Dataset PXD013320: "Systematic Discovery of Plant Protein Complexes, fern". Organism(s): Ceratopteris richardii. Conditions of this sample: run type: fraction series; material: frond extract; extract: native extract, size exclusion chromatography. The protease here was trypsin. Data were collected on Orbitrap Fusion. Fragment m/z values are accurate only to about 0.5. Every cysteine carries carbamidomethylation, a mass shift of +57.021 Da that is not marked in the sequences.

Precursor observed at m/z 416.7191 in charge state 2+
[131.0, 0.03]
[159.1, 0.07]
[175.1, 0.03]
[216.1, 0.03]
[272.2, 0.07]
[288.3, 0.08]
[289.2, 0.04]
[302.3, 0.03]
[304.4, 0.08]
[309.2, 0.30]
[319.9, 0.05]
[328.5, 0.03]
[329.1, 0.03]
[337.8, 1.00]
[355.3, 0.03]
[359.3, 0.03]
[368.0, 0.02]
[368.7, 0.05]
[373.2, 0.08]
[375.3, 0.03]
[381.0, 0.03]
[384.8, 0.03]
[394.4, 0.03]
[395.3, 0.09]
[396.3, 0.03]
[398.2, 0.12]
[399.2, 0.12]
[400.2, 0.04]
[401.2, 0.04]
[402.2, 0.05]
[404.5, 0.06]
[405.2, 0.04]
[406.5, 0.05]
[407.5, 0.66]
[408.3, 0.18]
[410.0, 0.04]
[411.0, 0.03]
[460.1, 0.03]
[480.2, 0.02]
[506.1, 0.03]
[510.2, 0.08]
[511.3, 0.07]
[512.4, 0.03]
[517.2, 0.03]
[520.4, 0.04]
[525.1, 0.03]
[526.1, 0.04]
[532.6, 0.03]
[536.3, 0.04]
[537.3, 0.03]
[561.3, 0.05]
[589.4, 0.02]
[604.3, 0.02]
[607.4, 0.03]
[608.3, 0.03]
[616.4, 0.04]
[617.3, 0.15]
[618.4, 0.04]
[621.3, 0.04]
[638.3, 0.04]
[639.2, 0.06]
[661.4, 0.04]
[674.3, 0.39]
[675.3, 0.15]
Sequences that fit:
1. SAGPFTPR (99%)
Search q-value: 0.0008
Measured neutral mass: 831.424 Da
Stretches of unproven order: S1-A2
Fragment annotation: 175.1 y1 | 272.2 y2 | 373.2 y3 | 520.4 y4 | 617.3 y5 | 309.2 y5(2+) | 674.3 y6 | 337.8 y6(2+) | 159.1 b2 | 216.1 b3 | 561.3 b6 | 355.3 y3-18 | 131.0 a2 | 407.5 parent-18(2+) | 618.4 y5 M+1 | 675.3 y6 M+1